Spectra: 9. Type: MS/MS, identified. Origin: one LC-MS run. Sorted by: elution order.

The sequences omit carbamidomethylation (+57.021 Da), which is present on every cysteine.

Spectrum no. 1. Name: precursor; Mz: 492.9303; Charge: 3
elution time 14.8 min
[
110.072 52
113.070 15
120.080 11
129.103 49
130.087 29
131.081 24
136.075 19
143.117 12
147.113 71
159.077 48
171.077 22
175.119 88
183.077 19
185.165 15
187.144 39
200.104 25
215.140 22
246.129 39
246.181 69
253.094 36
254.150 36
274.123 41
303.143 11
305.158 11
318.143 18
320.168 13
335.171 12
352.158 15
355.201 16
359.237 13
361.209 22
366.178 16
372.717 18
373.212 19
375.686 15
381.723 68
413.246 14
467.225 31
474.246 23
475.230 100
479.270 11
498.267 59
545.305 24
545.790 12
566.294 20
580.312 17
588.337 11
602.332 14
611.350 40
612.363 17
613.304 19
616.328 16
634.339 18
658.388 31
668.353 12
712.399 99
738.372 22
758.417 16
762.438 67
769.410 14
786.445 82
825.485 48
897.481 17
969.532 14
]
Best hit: ICLVNDPRPQHK
Est. probability: 90%
Cleavages seen: 4 of 11
Fragment annotation:
110.072  immonium H
129.103  y1-H2O
130.087  y1-NH3
147.113  y1
246.129  a2
274.123  b2
373.212  y6-NH3 2+
381.723  y6 2+
479.270  int PRPQ
545.790  y9 2+
602.332  y10 2+
616.328  int PRPQH
762.438  y6
Likely interfering peptide: GTLTIHDVK (2+, m/z 492.28): b2 159.077, y2 246.181, y3 361.209, y4 498.267, y5 611.350, y6 712.399, y7 825.485

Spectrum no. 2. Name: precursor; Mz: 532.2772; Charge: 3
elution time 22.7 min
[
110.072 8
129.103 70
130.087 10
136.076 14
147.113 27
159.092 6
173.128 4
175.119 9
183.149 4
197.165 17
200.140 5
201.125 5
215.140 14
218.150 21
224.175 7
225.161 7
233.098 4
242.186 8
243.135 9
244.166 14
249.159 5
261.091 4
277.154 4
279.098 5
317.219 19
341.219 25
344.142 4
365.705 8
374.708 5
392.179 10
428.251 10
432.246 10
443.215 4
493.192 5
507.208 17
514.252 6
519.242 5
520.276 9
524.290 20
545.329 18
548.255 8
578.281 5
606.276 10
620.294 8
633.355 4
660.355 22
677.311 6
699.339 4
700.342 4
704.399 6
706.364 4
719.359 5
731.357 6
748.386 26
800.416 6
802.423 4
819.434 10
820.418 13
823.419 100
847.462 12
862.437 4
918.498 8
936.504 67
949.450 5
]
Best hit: EGNHKPIDYLSPPK
Est. probability: 90%
Cleavages seen: 6 of 13
Fragment annotation:
110.072  immonium H
129.103  y1-H2O
130.087  y1-NH3
136.076  immonium Y
147.113  y1
244.166  y2
341.219  y3
428.251  y4
519.242  b9-NH3 2+
548.255  b5-H2O
704.399  y6
819.434  y7
Likely interfering peptide: KLYDIDVAK (2+, m/z 532.80): y2 218.150, b2 242.186, y3 317.219, y4 432.246, b4 520.276, y5 545.329, y6 660.355, b6 748.386, y7 823.419, b7 847.462, b8 918.498, y8 936.504

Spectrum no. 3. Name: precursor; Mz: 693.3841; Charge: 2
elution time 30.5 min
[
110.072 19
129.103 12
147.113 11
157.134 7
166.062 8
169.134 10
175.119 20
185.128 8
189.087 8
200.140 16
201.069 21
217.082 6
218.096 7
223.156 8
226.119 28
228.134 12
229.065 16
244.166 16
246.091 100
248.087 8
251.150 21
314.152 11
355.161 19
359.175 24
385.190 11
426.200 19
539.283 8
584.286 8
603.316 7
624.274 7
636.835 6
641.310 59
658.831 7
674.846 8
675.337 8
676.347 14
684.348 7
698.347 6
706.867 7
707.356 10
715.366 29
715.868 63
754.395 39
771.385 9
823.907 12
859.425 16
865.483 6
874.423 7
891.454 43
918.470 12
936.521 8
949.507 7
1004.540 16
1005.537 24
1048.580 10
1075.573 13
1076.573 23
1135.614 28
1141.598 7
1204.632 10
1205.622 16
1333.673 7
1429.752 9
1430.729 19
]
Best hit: LHSVCTLSTVLR
Est. probability: 90%
Cleavages seen: 5 of 11
Fragment annotation:
110.072  immonium H
175.119  y1
223.156  a2
251.150  b2
636.835  y11 2+
949.507  y8
1048.580  y9
1135.614  y10
Likely interfering peptide: MNLASEPQEALHIGSAHNR (3+, m/z 692.34): b2 246.091, b3 359.175, y5 584.286, y6 641.310, y7 754.395, y8 891.454, y9 1004.540, y10 1075.573

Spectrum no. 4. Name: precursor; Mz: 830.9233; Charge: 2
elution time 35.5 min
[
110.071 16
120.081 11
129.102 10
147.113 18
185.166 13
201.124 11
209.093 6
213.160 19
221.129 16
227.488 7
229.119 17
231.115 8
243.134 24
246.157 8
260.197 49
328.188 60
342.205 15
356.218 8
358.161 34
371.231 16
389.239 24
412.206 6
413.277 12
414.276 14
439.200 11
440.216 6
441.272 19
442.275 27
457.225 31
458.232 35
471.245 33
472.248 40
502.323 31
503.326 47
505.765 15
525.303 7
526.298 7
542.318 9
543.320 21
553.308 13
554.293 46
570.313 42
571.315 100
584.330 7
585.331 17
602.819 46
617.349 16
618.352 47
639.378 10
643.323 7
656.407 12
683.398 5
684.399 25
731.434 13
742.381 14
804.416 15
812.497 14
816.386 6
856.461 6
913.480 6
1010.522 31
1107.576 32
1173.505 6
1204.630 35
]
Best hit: (pyro)-QPFTPPPGPEQQQVK
Est. probability: 99%
Cleavages seen: 7 of 14
Fragment annotation:
120.081  immonium F
129.102  y1-H2O
147.113  y1
209.093  b2
439.200  b4-H2O
505.765  y9 2+
554.293  y10 2+
602.819  y11 2+
742.381  y6-NH3
856.461  y7
913.480  y8
1010.522  y9
1107.576  y10
1204.630  y11

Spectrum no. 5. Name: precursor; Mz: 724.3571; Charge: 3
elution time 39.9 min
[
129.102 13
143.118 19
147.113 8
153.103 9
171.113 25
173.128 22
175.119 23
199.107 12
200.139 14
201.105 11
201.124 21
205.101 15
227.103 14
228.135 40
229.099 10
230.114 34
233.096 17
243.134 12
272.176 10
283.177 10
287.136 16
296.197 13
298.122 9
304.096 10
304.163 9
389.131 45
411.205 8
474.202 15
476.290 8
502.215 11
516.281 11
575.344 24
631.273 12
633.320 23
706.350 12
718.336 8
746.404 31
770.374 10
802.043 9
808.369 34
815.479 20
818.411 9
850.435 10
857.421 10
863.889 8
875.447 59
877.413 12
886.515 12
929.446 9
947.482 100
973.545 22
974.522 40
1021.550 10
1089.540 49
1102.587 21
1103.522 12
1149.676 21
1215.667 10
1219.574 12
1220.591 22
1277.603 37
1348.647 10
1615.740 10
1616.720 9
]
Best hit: ISILEPETGKDMSPYEAYK
Est. probability: 90%
Cleavages seen: 5 of 18
Fragment annotation:
129.102  y1-H2O
147.113  y1
173.128  a2
201.124  b2
296.197  b3-H2O
770.374  y6
808.369  y14 2+
863.889  y15-H2O 2+
929.446  y16 2+
1615.740  y14
Likely interfering peptide: VAGMDVELTVEER (2+, m/z 724.35): b2 171.113, y1 175.119, b3 228.135, y2 304.163, b5 474.202, y5 633.320, y6 746.404, y7 875.447, y8 974.522, y9 1089.540, y10 1220.591, y11 1277.603, y12 1348.647

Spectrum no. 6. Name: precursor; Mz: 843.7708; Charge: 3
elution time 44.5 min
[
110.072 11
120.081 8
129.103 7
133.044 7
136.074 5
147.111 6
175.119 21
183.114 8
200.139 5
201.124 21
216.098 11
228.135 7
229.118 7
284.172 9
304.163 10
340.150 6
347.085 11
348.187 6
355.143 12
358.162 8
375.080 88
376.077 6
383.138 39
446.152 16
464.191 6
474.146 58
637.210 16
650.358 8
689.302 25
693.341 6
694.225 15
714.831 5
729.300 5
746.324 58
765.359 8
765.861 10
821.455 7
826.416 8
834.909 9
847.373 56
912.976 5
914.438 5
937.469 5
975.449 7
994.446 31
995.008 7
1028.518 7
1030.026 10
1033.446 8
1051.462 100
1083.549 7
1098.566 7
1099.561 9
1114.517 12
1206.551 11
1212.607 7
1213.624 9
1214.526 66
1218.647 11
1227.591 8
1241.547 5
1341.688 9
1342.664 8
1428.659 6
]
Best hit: EVELAYLEQLHGQHEAWLVHK
Est. probability: 90%
Cleavages seen: 7 of 20
Fragment annotation:
110.072  immonium H
129.103  y1-H2O
136.074  immonium Y
147.111  y1
201.124  a2
229.118  b2
284.172  y2
340.150  b3-H2O
358.162  b3
912.976  y15 2+
1030.026  y17 2+
1341.688  y11

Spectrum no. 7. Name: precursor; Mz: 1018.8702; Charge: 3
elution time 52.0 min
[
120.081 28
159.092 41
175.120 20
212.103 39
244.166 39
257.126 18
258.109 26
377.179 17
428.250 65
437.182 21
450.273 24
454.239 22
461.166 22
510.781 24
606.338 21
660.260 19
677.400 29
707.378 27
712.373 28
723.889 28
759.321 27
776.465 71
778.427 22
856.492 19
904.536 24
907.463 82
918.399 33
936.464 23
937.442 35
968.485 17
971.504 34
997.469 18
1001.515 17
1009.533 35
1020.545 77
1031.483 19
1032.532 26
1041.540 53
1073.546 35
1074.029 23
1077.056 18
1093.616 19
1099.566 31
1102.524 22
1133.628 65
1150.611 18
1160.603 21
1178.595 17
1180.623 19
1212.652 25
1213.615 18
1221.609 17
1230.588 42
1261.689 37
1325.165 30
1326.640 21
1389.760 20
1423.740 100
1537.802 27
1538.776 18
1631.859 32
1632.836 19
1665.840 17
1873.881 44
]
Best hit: HGLANLTAELLQQGANPNLQTEEALPSPK
Est. probability: 99%
Cleavages seen: 16 of 28
Fragment annotation:
212.103  int NP
244.166  y2
257.126  int QQ
428.250  y4
454.239  b9 2+
510.781  b10 2+
606.338  b6
707.378  b7
712.373  y13 2+
723.889  b14 2+
778.427  b8
907.463  b9
971.504  y9
1020.545  b10
1099.566  y10
1133.628  b11
1212.652  y11
1213.615  b23-NH3 2+
1261.689  b12
1389.760  b13
1423.740  y13
1537.802  y14
1631.859  b16
1665.840  y16
Likely interfering peptide: EAGFPPGVVNIVPGYGPTAGAAISSHMDVDK (3+, m/z 1018.51): b3 258.109, y8 918.399, b10 968.485, y9 1031.483, y10 1102.524, y19 1873.881

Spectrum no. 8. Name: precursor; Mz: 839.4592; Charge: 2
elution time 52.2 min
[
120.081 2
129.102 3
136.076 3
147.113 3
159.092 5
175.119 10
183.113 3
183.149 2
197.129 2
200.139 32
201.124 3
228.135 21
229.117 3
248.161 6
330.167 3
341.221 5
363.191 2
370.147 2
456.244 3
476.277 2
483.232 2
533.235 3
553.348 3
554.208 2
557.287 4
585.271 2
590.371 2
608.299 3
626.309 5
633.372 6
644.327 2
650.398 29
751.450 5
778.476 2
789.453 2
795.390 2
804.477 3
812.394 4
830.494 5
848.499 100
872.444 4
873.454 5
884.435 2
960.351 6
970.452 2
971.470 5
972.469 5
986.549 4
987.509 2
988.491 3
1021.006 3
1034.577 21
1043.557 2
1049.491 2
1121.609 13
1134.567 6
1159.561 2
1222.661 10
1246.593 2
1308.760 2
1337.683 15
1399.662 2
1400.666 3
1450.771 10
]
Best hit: NILDTSWPTPPPALR
Est. probability: 90%
Cleavages seen: 10 of 14
Fragment annotation:
159.092  immonium W
175.119  y1
200.139  a2
201.124  int LD-CO
228.135  b2
229.117  int LD
330.167  int LDT
341.221  b3
456.244  b4
553.348  y5
557.287  b5
626.309  b6-H2O
633.372  y6-NH3
644.327  b6
650.398  y6
751.450  y7
812.394  b7-H2O
830.494  y8-H2O
848.499  y8
1034.577  y9
1121.609  y10
1222.661  y11
1337.683  y12
1450.771  y13

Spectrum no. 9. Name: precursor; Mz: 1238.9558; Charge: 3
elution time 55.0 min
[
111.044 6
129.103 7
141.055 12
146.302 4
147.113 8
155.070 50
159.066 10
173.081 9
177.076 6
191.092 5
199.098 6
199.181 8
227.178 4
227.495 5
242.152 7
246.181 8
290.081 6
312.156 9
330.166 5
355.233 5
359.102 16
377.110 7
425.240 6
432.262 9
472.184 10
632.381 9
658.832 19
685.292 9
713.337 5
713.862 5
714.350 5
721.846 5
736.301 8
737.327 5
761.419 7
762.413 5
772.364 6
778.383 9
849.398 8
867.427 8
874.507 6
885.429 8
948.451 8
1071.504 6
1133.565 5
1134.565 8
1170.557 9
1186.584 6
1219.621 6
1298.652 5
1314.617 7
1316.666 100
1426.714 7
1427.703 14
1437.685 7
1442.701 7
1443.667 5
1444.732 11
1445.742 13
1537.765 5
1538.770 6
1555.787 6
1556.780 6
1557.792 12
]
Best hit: ELSLAGNSLGDEGAQLLCESLLQPGCQLESLWVK
Est. probability: 90%
Cleavages seen: 14 of 33
Fragment annotation:
129.103  y1-H2O
147.113  y1
199.181  int LL-CO
227.178  int LL
242.152  int QL
246.181  y2
290.081  int CE
312.156  b3-H2O
330.166  b3
355.233  int QLL
359.102  int CES-H2O
377.110  int CES
425.240  b4-H2O
432.262  y3
632.381  y5
658.832  y11 2+
713.862  y12-H2O 2+
714.350  y12-NH3 2+
761.419  y6
874.507  y7
1219.621  y10
1298.652  y11-H2O
1314.617  b14
1316.666  y11
1426.714  y12-H2O
1427.703  y12-NH3
1442.701  b15
1444.732  y12
1445.742  y12 isotope
1537.765  b16-H2O
1538.770  b16-H2O isotope
1555.787  b16
1556.780  b16 isotope
1557.792  y13

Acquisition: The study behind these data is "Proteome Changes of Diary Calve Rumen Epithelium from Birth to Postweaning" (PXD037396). Sample species: Bos taurus. Rumen epithelium ground in liquid nitrogen, lysed in urea buffer, reduced, alkylated, acetone precipitated, trypsin digested and C18 desalted. Label-free nanoLC-MS/MS on a C18 column with a Q Exactive HF, data-dependent top-40 HCD. Recorded for this sample: strain: Holstein; material: rumen epithelium. The protease used was trypsin. Setup: Q Exactive HF, HCD.